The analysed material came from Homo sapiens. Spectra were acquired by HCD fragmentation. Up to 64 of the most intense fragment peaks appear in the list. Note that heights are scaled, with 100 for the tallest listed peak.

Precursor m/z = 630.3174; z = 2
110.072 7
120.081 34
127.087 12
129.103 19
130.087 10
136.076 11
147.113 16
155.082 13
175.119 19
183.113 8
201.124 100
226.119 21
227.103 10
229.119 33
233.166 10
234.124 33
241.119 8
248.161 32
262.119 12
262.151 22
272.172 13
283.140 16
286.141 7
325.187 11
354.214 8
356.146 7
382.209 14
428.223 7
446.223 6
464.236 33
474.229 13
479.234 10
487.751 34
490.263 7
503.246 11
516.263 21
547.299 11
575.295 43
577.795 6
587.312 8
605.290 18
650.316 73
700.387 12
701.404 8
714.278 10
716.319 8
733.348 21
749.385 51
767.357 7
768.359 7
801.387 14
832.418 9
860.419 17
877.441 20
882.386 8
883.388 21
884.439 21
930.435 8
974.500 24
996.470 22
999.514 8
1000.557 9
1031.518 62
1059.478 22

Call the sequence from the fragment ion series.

The precursor sits at m/z 630.3174 with charge 2+, so the neutral mass is 1258.620 Da.

Take water plus a proton (19.018) as the start and read the y series from the C-terminus:
y1 147.113: +128.095 = K
y2 248.161: +101.048 = T
y4 464.236: +216.075 = perhaps D + T, or E + S (order unknown)
y5 650.316: +186.080 = W
y6 749.385: +99.069 = V
y7 877.441: +128.056 = Q
y8 974.500: +97.059 = P
y9 1031.518: +57.018 = G
From: last y ion; to: whole peptide (MH+); difference: 228.11 = perhaps D + L/I, or E + V, or M + P (order unknown)

b series, read from the N-terminus, beginning at a proton (1.007):
b2 229.119: +228.112 = perhaps D + L/I, or E + V, or M + P (order unknown)
b3 286.141: +57.022 = G

These singly charged ions give only part of the sequence: (228.112 Da)GPQVW(216.075 Da)TK.

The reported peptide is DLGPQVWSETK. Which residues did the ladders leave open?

The gap of 228.112 is DL, calculated 228.111.
The gap of 216.075 is SE, calculated 216.075.
Total: 1258.619 Da calculated, 1258.620 Da from the precursor.

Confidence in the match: confident
Peak labels:
- int(GP-CO), 127.087
- y1-H2O, 129.103
- y1-NH3, 130.087
- y1, 147.113
- int(GP), 155.082
- a2, 201.124
- int(PQ), 226.119
- b2, 229.119
- y2, 248.161
- int(GPQ), 283.140
- b3, 286.141
- int(PQV), 325.187
- int(GPQV), 382.209
- y4-H2O, 446.223
- y4, 464.236
- y8-NH3(2+), 479.234
- y8(2+), 487.751
- y9(2+), 516.263
- y5, 650.316
- y6, 749.385
- y7-NH3, 860.419
- y7, 877.441
- y8, 974.500
- y9, 1031.518